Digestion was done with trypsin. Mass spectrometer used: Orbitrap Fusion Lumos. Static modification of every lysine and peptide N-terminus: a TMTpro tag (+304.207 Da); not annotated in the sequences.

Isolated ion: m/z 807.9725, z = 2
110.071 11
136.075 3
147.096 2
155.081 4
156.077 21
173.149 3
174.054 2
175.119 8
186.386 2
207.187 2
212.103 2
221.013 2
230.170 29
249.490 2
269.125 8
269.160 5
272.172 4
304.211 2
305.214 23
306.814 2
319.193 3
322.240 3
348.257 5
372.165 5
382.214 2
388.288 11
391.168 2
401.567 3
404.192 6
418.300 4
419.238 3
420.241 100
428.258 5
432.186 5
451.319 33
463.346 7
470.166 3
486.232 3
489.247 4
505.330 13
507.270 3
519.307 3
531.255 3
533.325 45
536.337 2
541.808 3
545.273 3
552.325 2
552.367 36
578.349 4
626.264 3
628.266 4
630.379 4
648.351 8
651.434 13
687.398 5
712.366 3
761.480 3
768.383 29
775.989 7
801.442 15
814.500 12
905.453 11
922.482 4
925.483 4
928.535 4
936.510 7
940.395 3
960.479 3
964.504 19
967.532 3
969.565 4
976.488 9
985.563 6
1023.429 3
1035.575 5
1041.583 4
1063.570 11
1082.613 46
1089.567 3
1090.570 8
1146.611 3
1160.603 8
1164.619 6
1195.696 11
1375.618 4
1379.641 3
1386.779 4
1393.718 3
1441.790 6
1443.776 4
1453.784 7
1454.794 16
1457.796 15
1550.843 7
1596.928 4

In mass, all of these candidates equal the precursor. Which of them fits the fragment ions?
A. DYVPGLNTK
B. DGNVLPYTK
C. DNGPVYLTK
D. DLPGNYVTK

Result: D, DLPGNYVTK. Series b and y, matched ions: 6 for A, 6 for B, 6 for C and 17 for D.

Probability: 0.99
Annotation:
* 136.075 = immonium Y
* 155.081 = int. PG
* 269.125 = int. PGN
* 305.214 = cleaved tag
* 420.241 = b1
* 432.186 = int. PGNY
* 451.319 = y1
* 505.330 = a2
* 531.255 = int. PGNYV
* 533.325 = b2
* 541.808 = y7²⁺
* 552.367 = y2
* 630.379 = b3
* 651.434 = y3
* 687.398 = b4
* 801.442 = b5
* 814.500 = y4
* 928.535 = y5
* 936.510 = a6
* 964.504 = b6
* 985.563 = y6
* 1035.575 = a7
* 1063.570 = b7
* 1082.613 = y7
* 1146.611 = b8-H2O
* 1164.619 = b8
* 1195.696 = y8